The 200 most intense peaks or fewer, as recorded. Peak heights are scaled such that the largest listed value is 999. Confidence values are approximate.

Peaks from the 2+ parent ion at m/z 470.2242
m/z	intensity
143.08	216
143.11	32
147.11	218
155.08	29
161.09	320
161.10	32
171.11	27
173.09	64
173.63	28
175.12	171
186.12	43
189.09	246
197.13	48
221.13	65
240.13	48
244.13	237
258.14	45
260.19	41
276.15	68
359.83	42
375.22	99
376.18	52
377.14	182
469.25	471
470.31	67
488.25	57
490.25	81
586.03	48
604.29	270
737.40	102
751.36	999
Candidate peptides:
- STFNDVEK | near certain, 99%
Monoisotopic mass: 938.4345 Da | Error: -0.7 ppm | Intensity explained: 58% | Bond coverage: 6 of 7 | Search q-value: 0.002 | From protein: Activity-dependent neuroprotector homeobox protein (ADNP, Q9H2P0) | Residues: 519-526 | Taxon: Homo sapiens | Observed mass: 938.434 Da | Order taken from the database: S1-T2
Peak assignments:
147.11	y1+
161.09	a2+
189.09	b2+
258.14	y2-H2O+
276.15	y2+
375.22	y3+
376.18	y6++
377.14	internal FND
490.25	y4+
604.29	y5+
751.36	y6+

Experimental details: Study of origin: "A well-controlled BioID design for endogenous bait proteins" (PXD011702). Species of origin: Homo sapiens. Recorded for this sample: strain: HCT116; material: cells; treatment: doxorubicin and biotin; dose: doxorubicin 1 µM; biotin 50 µM; time: 24 h; medium: McCoy's 5A with dialyzed FBS; extract: streptavidin enrichment of biotinylated proteins. Digestion of the proteins employed trypsin. Data acquired on Q Exactive. The peak lists were processed by MaxQuant, which moves fragments of known charge to their 1+ m/z.